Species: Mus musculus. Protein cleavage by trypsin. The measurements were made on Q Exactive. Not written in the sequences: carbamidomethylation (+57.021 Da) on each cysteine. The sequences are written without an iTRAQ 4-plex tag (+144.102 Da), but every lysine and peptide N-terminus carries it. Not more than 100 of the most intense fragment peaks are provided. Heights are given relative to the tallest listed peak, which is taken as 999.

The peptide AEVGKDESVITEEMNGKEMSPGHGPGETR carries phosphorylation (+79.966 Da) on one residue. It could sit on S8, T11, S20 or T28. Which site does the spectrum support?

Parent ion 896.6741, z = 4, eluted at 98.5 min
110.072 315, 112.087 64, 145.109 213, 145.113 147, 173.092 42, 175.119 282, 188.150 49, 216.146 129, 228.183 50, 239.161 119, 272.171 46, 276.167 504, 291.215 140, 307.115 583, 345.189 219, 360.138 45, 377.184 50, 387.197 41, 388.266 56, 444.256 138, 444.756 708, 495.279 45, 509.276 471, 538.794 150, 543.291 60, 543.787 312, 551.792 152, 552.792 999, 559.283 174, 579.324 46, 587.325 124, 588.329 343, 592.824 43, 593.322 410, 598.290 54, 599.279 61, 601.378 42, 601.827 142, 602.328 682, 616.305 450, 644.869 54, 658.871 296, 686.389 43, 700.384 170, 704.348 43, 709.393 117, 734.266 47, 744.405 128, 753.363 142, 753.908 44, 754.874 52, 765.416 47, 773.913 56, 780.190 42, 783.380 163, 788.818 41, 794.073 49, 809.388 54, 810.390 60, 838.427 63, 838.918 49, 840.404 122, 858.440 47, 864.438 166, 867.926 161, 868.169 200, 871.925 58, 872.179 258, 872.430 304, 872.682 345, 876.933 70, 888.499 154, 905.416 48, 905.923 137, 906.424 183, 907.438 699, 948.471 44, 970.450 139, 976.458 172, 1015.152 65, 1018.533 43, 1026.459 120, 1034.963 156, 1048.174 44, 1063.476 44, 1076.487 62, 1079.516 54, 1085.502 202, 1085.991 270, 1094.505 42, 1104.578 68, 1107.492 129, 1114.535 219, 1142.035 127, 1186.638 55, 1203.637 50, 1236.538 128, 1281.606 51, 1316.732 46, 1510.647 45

Localization to S20 is in line with y2 at 276.167, y6 at 616.305 and y9 at 907.438; localization to T28 is not. The site that agrees with b11++ at 709.393, b12++ at 773.913 and b13++ at 838.427 is S20 and not T11. There is a fit between b8++ at 552.792, b9++ at 602.328 and b10++ at 658.871 and S20, and none between b8++ at 552.792, b9++ at 602.328 and b10++ at 658.871 and S8. The site is S20, and the peptide is written AEVGKDESVITEEMNGKEMS[Phospho]PGHGPGETR.

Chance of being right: 0.99
Marked peaks: 110.072 is imm. H, 112.087 is imm. R-NH3, 145.109 is cleaved tag, 175.119 is y1, 188.150 is a1, 216.146 is b1, 276.167 is y2, 345.189 is b2, 360.138 is internal TEE, 377.184 is y7++, 387.197 is y3-H2O, 444.256 is b3, 444.756 is b6++, 509.276 is b7++, 543.787 is b8-H2O++, 552.792 is b8++, 559.283 is y5, 593.322 is b9-H2O++, 598.290 is y6-H2O, 599.279 is y6-NH3, 602.328 is b9++, 616.305 is y6, 658.871 is b10++, 700.384 is b11-H2O++, 709.393 is b11++, 753.363 is y7, 754.874 is y13-H3PO4++, 773.913 is b12++, 783.380 is y14-H3PO4++, 810.390 is y8, 838.427 is b13++, 840.404 is y15-H3PO4++, 872.179 is parent-H3PO4++++, 872.430 is parent-H3PO4++++ isotope, 872.682 is parent-H3PO4++++ 2nd isotope, 888.499 is b6, 905.923 is y16-H3PO4++, 906.424 is y16-H3PO4++ isotope, 907.438 is y9, 970.450 is y17-H3PO4++, 976.458 is y10-H3PO4, 1034.963 is y18-H3PO4++, 1085.502 is y19-H3PO4++, 1104.578 is b8, 1107.492 is y11-H3PO4, 1142.035 is y20-H3PO4++, 1203.637 is b9, 1236.538 is y12-H3PO4, 1316.732 is b10